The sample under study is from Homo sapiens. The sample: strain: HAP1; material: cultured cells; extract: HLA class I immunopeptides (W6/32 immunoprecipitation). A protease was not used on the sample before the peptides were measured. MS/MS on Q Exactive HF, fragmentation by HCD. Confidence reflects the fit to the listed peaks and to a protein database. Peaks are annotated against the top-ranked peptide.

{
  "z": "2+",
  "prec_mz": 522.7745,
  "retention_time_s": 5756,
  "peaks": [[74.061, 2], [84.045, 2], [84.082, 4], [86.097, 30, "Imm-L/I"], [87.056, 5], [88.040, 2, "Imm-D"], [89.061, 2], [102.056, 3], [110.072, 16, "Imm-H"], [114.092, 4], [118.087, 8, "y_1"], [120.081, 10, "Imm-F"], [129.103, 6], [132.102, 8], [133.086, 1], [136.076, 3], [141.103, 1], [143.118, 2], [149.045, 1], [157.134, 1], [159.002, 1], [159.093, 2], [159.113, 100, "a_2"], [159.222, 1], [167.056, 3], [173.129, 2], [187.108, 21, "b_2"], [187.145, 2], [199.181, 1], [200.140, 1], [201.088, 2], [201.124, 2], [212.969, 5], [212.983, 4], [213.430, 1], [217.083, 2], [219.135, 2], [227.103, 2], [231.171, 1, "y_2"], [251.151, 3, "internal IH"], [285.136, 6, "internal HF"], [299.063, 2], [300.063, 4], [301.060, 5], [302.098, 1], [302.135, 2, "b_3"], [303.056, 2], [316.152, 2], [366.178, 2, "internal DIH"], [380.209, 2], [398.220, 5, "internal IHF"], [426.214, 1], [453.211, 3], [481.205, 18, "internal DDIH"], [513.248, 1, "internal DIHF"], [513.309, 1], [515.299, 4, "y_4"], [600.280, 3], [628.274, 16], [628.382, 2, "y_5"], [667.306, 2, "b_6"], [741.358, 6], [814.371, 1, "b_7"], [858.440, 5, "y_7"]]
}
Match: SVDDIHFLV
Match probability: 99%
Runners-up: none found
PTMs: none | Elemental formula: C48H73N11O15 | Intensity explained: 65% | Cleavages seen: 7 of 8 | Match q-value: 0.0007 | Taxon: Homo sapiens | Stretches of unproven order: S1-V2